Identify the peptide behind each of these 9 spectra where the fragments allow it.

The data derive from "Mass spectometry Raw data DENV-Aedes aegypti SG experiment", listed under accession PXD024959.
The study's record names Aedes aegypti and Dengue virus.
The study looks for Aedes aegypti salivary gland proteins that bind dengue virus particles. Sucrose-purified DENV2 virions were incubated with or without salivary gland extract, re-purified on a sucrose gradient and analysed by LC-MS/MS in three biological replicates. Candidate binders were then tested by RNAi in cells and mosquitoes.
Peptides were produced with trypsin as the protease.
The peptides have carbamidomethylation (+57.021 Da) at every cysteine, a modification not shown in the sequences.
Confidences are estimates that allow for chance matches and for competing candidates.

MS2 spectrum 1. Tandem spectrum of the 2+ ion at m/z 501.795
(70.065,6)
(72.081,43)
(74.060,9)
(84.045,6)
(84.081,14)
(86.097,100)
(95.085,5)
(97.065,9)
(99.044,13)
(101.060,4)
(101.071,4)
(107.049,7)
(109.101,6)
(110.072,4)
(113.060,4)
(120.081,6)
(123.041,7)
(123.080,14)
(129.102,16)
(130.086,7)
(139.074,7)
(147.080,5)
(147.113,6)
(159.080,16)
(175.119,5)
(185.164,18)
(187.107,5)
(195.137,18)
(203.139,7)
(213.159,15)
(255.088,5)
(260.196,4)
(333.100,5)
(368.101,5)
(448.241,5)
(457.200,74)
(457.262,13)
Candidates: no peptide assigned

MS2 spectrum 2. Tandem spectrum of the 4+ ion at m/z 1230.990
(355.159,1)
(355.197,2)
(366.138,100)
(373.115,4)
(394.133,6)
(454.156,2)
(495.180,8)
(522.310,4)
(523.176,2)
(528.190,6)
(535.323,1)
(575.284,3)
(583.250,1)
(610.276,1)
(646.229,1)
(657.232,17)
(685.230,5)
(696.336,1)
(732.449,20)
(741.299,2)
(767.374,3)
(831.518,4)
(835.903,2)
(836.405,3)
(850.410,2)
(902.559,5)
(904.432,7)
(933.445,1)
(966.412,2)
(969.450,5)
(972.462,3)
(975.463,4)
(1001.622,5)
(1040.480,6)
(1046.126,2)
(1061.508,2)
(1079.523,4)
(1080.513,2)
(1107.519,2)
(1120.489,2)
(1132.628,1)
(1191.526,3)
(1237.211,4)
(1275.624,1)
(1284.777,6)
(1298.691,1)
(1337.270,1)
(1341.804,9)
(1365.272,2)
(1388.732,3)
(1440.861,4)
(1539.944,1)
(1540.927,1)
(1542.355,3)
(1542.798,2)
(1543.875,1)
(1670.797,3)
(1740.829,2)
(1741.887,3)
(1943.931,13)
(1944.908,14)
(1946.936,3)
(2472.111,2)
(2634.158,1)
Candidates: no peptide assigned

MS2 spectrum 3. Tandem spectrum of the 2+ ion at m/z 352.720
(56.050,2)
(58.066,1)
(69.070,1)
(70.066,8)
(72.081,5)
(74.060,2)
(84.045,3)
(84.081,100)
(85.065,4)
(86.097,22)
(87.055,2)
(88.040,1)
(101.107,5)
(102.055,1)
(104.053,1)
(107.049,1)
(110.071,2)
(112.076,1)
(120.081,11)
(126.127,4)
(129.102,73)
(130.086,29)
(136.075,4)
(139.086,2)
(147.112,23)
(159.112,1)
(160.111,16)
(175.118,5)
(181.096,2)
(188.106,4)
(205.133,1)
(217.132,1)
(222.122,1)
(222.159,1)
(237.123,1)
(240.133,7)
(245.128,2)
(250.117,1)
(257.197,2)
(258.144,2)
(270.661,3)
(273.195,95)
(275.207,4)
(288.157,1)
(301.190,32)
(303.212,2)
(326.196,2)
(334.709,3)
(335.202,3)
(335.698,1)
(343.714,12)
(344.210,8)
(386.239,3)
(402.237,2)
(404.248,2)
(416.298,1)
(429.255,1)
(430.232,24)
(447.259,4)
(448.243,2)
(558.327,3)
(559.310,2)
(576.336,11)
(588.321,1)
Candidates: no reliable match

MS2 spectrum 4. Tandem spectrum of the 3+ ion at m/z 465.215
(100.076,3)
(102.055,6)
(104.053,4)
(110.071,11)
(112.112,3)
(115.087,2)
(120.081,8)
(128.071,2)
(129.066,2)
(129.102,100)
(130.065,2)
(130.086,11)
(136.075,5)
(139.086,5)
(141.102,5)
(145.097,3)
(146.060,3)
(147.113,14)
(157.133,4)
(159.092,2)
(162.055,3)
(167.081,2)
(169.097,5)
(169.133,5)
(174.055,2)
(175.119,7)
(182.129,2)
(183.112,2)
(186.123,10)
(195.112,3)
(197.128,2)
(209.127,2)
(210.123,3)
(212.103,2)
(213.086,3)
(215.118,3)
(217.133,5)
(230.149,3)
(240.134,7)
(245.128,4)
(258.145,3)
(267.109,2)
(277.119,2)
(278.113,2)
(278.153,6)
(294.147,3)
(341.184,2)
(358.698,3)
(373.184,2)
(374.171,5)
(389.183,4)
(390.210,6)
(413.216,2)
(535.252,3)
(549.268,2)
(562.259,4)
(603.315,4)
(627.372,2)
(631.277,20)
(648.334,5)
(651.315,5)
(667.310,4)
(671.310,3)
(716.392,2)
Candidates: no reliable match

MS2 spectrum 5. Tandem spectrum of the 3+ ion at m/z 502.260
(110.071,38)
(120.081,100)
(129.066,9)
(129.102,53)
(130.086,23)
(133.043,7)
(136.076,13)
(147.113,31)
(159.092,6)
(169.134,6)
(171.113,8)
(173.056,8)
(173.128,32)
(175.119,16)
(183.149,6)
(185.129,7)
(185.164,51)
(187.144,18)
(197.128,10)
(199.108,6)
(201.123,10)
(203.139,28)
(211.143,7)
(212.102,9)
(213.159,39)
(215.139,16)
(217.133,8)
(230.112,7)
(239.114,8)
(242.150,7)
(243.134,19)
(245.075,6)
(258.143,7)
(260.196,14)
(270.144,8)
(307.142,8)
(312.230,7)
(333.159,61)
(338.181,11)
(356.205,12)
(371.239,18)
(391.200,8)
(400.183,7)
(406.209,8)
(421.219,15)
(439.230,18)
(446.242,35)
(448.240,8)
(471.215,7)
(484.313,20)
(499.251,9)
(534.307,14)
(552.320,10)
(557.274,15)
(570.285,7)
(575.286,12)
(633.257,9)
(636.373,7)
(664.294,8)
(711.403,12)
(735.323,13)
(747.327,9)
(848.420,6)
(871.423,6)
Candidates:
- LSSLGAQLAEEMQK (0.90)
Peak assignments: 147.113 [y1] | 406.209 [y3] | 664.294 [y5] | 735.323 [y6] | 848.420 [y7] | 201.123 [b2] | 129.102 [y1-H2O] | 130.086 [y1-NH3] | 258.143 [y2-NH3] | 270.144 [b3-H2O] | 173.128 [a2]

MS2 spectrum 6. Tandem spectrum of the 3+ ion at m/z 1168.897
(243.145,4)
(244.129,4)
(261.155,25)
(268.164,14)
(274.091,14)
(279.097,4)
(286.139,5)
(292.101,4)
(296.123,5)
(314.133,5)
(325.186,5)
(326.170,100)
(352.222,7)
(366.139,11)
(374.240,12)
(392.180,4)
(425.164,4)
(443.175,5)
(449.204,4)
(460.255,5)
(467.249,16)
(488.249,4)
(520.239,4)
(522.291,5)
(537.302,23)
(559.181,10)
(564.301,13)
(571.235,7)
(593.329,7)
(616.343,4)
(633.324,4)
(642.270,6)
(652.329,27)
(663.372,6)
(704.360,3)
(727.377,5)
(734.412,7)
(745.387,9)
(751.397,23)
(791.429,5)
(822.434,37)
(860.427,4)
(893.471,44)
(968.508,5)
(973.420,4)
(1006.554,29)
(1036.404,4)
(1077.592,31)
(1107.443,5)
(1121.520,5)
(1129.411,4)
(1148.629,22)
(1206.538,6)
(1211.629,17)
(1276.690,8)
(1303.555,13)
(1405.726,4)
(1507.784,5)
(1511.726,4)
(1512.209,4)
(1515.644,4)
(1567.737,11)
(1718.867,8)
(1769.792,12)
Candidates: unassigned

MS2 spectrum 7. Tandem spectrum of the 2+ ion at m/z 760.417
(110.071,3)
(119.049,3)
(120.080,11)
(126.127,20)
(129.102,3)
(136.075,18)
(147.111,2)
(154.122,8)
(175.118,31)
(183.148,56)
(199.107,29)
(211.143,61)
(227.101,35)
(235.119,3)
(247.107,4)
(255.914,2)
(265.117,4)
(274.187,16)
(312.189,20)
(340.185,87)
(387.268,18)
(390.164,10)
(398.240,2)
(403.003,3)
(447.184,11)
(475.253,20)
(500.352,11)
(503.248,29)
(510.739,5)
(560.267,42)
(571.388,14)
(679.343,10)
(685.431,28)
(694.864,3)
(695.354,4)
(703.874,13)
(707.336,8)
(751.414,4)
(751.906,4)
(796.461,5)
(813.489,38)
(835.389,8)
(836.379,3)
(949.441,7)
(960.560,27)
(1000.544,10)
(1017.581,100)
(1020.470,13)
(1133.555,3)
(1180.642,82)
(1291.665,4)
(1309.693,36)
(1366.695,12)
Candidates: no confident match

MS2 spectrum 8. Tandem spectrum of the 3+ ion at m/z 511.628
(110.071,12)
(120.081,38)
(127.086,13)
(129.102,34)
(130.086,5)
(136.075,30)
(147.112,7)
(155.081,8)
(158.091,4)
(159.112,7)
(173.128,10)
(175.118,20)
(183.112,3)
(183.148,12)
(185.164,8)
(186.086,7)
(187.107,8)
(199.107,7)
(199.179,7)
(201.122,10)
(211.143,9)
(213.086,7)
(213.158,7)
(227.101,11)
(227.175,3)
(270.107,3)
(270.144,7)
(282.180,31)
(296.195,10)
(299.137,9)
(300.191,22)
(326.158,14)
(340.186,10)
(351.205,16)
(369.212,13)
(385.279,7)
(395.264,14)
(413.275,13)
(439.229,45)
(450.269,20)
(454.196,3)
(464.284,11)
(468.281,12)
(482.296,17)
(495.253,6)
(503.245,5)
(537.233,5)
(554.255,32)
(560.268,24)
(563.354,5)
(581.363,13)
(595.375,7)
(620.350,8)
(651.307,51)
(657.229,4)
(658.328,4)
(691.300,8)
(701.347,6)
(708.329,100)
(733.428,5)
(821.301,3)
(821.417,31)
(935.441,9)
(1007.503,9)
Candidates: no peptide assigned

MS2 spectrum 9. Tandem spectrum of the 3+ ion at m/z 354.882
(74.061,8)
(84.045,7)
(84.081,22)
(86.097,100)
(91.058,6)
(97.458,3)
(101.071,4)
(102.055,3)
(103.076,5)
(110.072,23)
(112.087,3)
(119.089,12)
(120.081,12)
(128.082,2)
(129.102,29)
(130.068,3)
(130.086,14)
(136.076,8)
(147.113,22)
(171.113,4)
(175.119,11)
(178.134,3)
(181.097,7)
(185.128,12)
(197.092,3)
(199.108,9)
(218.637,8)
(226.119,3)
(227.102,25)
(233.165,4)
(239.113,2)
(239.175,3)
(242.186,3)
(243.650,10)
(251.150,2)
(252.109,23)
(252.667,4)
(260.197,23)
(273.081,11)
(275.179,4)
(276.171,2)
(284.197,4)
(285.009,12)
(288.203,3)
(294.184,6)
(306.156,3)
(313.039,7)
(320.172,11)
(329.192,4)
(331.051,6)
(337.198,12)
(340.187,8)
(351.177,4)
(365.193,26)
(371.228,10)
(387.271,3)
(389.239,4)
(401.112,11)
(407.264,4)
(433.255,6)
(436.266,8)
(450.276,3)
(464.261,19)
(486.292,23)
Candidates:
- GGHIVLPELK (0.95)
Peak assignments: 147.113 [y1] | 74.061 [y1^2] | 260.197 [y2] | 389.239 [y3] | 486.292 [y4] | 243.650 [y4^2] | 252.109 [b3] | 365.193 [b4] | 464.261 [b5] | 129.102 [y1-H2O] | 130.086 [y1-NH3] | 242.186 [y2-H2O] | 371.228 [y3-H2O] | 337.198 [a4] | 436.266 [a5] | 199.108 [int PE-CO] | 227.102 [int PE] | 251.150 [int HI] | 340.187 [int LPE] | 84.045 [immonium E-H2O] | 84.081 [immonium K-NH3] | 86.097 [immonium L/I] | 102.055 [immonium E] | 110.072 [immonium H]